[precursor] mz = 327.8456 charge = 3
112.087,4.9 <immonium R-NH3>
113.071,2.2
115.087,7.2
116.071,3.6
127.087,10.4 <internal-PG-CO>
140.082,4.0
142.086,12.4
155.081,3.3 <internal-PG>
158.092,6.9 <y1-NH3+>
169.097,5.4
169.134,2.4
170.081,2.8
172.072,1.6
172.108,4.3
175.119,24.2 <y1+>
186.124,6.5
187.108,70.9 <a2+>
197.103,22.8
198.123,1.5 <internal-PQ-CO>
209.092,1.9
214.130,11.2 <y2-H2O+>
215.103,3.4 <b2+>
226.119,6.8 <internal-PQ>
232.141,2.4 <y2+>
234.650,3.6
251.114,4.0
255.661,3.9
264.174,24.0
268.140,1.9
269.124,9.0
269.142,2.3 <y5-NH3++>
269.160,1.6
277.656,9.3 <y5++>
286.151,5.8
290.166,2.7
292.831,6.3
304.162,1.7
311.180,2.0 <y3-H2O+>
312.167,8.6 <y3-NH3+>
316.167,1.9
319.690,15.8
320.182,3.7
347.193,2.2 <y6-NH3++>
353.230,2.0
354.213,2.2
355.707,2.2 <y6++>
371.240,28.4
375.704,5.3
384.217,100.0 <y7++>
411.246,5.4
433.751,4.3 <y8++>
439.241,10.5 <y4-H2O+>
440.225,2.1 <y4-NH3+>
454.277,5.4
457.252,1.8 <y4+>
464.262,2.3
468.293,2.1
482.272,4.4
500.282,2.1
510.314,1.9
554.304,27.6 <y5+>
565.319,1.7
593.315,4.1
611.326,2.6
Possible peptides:
* DVGRPQPGR - 99%
Molecular formula: C40H68N16O13; Theoretical neutral mass: 980.5152 Da; Bonds covered: 7 of 8; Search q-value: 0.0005; From protein: Transgelin-2 (TAGLN2, P37802); Position in protein: 41-49; Protein's organism: Homo sapiens; Residues whose order the peaks leave open: Q6-P7

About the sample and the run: The material is from Homo sapiens. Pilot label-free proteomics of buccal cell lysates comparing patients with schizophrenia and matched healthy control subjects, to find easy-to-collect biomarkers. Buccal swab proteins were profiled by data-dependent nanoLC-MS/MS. TRIzol protein extraction from buccal cells, buffer exchange to ammonium bicarbonate, ethyl acetate detergent removal, Lys-C/trypsin digestion; nanoLC C18 EasySpray 2 h gradient, Q Exactive HF-X top20 DDA, label-free quantification. Sample details: material: buccal epithelial cells; clinical group: schizophrenia. Proteolysis: trypsin. Acquired on Q Exactive HF-X with HCD.